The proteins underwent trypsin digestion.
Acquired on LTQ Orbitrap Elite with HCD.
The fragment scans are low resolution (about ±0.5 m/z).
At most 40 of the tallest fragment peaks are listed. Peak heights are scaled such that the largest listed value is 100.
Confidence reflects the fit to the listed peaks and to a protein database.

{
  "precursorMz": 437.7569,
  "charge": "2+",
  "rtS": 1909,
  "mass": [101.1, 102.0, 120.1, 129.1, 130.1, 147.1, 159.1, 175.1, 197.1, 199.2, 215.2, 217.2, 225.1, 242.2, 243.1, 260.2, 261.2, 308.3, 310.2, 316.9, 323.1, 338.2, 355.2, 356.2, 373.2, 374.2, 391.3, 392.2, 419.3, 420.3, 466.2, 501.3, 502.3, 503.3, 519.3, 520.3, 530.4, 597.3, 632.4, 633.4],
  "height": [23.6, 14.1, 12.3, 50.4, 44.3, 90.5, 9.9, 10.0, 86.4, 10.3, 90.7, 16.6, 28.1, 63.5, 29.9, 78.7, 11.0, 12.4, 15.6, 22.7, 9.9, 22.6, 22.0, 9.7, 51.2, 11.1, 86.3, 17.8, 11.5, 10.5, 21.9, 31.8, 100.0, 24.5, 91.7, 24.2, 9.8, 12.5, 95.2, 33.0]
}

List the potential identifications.
1. ELIQMLK [90%]

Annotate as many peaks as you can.
m/z 129.1: y1-H2O
m/z 147.1: y1
m/z 215.2: a2
m/z 225.1: b2-H2O
m/z 242.2: y2-H2O
m/z 260.2: y2
m/z 316.9: y5^2
m/z 338.2: b3-H2O
m/z 356.2: b3
m/z 373.2: y3-H2O or y6^2
m/z 391.3: y3
m/z 392.2: y3 iso1
m/z 466.2: b4-H2O
m/z 519.3: y4
m/z 520.3: y4 iso1
m/z 597.3: b5-H2O
m/z 632.4: y5
m/z 633.4: y5 iso1

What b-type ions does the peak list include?
b3.

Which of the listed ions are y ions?
y1, y2, y3, y4 and y5.

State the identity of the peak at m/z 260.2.
m/z: 260.2 | Ion: y2 | Description: the last 2 residues (LK), charge 1+